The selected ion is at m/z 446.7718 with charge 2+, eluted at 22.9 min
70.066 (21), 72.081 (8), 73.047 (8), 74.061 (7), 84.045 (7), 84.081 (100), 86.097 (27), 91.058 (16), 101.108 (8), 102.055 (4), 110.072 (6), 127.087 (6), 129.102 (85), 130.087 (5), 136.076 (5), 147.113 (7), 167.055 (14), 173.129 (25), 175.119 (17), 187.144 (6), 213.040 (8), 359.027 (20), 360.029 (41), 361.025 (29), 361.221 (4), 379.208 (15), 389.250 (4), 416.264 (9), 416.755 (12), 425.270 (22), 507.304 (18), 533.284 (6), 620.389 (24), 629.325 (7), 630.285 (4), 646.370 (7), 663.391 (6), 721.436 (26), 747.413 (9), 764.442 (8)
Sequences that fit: unknown

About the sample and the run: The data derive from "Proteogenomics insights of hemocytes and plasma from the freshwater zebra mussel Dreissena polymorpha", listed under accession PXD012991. Taxonomy: Dreissena polymorpha. Enzymatic digestion was performed using trypsin. The instrument was Q Exactive.